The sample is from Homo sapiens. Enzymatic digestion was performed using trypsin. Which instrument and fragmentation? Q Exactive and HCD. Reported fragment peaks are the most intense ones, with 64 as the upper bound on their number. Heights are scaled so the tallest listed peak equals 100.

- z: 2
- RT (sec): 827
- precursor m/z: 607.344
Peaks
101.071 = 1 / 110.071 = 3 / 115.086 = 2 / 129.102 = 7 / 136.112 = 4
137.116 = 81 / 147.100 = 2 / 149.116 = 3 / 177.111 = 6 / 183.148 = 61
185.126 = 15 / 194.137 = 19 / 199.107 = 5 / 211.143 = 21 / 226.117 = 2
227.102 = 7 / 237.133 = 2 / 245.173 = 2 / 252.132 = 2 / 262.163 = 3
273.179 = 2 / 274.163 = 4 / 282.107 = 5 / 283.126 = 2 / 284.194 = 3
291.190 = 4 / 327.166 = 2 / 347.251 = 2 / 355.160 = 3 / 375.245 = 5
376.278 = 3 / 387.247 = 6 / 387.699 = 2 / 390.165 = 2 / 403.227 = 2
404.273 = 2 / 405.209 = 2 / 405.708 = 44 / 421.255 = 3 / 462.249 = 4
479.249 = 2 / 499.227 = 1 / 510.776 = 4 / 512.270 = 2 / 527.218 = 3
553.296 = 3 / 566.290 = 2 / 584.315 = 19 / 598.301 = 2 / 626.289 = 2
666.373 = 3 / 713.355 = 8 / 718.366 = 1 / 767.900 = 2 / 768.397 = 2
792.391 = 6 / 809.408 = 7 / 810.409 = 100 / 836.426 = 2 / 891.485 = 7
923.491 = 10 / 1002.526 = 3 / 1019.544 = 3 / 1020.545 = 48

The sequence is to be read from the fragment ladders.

The precursor's neutral mass is 1212.673 Da, given m/z 607.344 and charge 2+.

y ions, from the C-terminus, starting at water plus a proton (19.018):
y1 185.126: +166.108 = R(+10.01)
y2 284.194: +99.068 = V
y3 421.255: +137.061 = H
y4 584.315: +163.060 = Y
y5 713.355: +129.040 = E
y6 810.409: +97.054 = P
y7 923.491: +113.082 = L/I
y8 1020.545: +97.054 = P
Delta mass, final y ion to intact peptide (MH+): 193.14 = a gap that this step does not resolve

Reading the b ions from the N-terminus, with a proton (1.007) as the start:
b? 194.137: +193.130 = a gap that this step does not resolve
b? 291.190: +97.053 = P
b? 404.273: +113.083 = L/I

Sequence with mass gaps: [193.130 Da]PLPEYHVR(+10.01). Mass does not tell L from I, so L stands for either.

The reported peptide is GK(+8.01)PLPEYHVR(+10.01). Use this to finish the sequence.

193.130 Da is GK(+8.01), whose residues add up to 193.131.
The whole peptide comes to 1212.673 Da, against 1212.673 measured.

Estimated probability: 0.99
Labelled peaks:
110.071  immonium H
177.111  b2-NH3
183.148  internal PL-CO
185.126  y1
194.137  b2
199.107  internal PE-CO
211.143  internal PL
227.102  internal PE
237.133  internal HV
273.179  b3-H2O
274.163  b3-NH3
284.194  y2
291.190  b3
347.251  internal K(+8.01)PL
376.278  a4
387.247  b4-NH3
390.165  internal PEY
404.273  b4
405.708  y6++
421.255  y3
462.249  y7++
510.776  y8++
527.218  internal PEYH
584.315  y4
626.289  internal PEYHV
713.355  y5
810.409  y6
923.491  y7
1002.526  y8-H2O
1020.545  y8